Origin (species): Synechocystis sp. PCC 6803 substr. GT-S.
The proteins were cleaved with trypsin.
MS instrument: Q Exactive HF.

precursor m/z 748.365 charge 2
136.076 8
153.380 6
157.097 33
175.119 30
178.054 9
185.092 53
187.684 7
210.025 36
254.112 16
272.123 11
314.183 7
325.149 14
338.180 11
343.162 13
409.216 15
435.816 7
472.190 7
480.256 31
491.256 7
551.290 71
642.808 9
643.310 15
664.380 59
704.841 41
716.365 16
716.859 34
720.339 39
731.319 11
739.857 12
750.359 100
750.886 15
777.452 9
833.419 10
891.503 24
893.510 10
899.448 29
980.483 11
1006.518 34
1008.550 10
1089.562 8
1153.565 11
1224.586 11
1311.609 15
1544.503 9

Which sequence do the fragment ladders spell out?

Precursor record: m/z 748.365 | charge 2+ | neutral mass 1494.715 Da.

y series | from C-terminus | start H2O + H+ (19.018):
y1 175.119: +156.101 = R
y2 338.180: +163.061 = Y
y3 409.216: +71.036 = A
y4 480.256: +71.040 = A
y5 551.290: +71.034 = A
y6 664.380: +113.090 = L/I
y7 777.452: +113.072 = L/I
y8 891.503: +114.051 = N
y9 1006.518: +115.015 = D
y10 1153.565: +147.047 = M(+15.99)
y11 1224.586: +71.021 = A
Beyond the last y ion, up to the whole peptide (MH+): 271.14 = a gap that fits D + R (order open)

Stepping through the b ions from the N-terminus, beginning from a proton (1.007):
b2 185.092: +184.085 = a gap that fits P + S (order open)
b3 272.123: +87.031 = S
b4 343.162: +71.039 = A

That gives <gap 184.085>SAM[Oxidation]DNLLAAAYR; these steps do not settle the rest. L = Leu or Ile.

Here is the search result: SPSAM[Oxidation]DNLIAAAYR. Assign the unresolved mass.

184.085 Da is SP, whose residues add up to 184.085.
Whole peptide: calculated 1494.714 Da, measured 1494.715.

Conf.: almost certain, 99%
Labelled peaks: [(136.076, "imm Y"), (157.097, "a2+"), (175.119, "y1+"), (185.092, "b2+"), (254.112, "b3-H2O+"), (272.123, "b3+"), (325.149, "b4-H2O+"), (338.180, "y2+"), (343.162, "b4+"), (409.216, "y3+"), (472.190, "b5-H2O+"), (480.256, "y4+"), (551.290, "y5+"), (664.380, "y6+"), (704.841, "y13++"), (716.365, "p-CH4SO++"), (739.857, "p-NH3++"), (777.452, "y7+"), (891.503, "y8+"), (1006.518, "y9+"), (1089.562, "y10-CH4SO+"), (1153.565, "y10+"), (1224.586, "y11+")]